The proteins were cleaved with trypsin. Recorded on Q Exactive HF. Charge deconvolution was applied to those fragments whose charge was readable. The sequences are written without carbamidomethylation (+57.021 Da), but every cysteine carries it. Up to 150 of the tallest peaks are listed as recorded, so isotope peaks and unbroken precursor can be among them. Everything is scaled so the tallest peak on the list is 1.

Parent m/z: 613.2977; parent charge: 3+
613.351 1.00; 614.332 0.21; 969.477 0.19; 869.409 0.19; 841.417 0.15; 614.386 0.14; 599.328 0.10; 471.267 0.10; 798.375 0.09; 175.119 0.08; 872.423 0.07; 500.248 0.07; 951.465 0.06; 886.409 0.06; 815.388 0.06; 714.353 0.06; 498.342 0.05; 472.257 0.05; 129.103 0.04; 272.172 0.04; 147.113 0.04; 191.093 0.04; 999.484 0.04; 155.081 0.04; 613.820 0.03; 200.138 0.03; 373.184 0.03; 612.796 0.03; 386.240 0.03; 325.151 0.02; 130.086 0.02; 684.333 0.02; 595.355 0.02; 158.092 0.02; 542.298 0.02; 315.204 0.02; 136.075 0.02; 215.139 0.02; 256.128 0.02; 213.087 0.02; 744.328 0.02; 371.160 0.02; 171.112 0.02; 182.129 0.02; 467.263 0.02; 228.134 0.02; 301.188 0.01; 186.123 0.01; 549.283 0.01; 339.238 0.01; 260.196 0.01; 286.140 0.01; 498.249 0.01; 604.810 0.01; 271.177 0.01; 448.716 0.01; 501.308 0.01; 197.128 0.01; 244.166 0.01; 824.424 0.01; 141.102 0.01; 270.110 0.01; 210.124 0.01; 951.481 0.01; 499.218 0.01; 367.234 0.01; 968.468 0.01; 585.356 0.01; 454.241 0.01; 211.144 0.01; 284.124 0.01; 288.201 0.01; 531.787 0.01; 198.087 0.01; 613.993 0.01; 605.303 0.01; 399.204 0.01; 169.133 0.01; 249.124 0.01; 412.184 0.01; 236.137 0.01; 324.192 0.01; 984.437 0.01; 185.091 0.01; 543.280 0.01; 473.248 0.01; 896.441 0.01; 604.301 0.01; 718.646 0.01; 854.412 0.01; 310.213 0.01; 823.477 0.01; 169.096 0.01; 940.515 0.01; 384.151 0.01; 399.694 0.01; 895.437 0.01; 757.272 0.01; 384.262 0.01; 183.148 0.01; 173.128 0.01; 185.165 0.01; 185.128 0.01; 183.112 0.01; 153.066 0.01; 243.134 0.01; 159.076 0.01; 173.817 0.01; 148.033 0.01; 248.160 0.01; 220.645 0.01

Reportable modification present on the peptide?
No, nothing to report.

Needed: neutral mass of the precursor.
By the relation M = (m/z − 1.00728) × 3, M is 1836.871 Da.

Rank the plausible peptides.
RTDVPDGGAPGTDGAPAGAR, probability 99%

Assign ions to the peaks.
969.477: y11 | 869.409: b9 | 841.417: a9 | 599.328: y7 | 471.267: y5 | 798.375: b8 | 175.119: y1 | 872.423: y10 | 951.465: y11-H2O | 714.353: y8 | 472.257: b4 | 155.081: int PG | 373.184: b3 | 684.333: b6 | 158.092: y1-NH3 | 256.128: int PGT | 213.087: int PD | 371.160: int PGTD | 197.128: int VP | 141.102: int AP-CO | 270.110: int PDG | 499.218: int PGTDGA | 454.241: b4-H2O | 399.204: y9-H2O++ | 169.133: int VP-CO | 236.137: y5++ | 185.091: int PD-CO | 854.412: y10-H2O | 169.096: int AP | 399.694: b8++ | 159.076: int GT

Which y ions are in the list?
y1, y5, y7, y8, y10 and y11.

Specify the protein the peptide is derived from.
Phosphatidylinositol mannoside acyltransferase (SRIMR7_34180, A0ABY3ZBF4), residues 317 to 336.

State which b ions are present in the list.
b3, b4, b6, b8 and b9.

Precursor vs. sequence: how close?
The calculated m/z equals 613.2978; accordingly, the error equals -0.1 ppm.